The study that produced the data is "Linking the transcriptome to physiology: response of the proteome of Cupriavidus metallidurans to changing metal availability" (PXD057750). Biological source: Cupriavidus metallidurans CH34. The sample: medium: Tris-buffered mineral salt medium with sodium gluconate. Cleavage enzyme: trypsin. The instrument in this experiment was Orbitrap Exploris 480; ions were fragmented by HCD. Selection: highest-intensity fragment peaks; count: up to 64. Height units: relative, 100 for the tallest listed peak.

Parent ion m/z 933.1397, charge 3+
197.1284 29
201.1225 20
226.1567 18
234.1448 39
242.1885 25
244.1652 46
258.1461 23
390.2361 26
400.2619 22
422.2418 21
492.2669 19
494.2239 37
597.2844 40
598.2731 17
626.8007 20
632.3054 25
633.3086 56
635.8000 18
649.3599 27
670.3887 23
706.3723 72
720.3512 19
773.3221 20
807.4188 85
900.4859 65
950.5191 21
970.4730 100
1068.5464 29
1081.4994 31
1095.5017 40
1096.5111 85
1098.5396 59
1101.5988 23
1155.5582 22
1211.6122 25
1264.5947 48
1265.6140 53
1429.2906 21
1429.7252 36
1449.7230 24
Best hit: MTLKPVNTGPDDVAFLQYTGGTTGVSK (90%)
Chemical formula: C123H197N31O41S | Calculated mass: 2796.4004 Da | Species: Cupriavidus metallidurans | Measured neutral mass: 2796.397 Da | Stretches of unproven order: M1-V6, N7-V13, G21-T23, G24-V25, S26-K27
Identified fragments: 234.1448 = y(2) | 390.2361 = y(4) | 649.3599 = y(7) | 706.3723 = y(8) | 807.4188 = y(9) | 970.4730 = y(10) | 1098.5396 = y(11) | 1211.6122 = y(12) | 1429.7252 = y(14) | 670.3887 = b(6) | 720.3512 = b(14)++ | 1081.4994 = y(11)-NH3 | 626.8007 = b(12)-NH3++ | 258.1461 = int(TGV)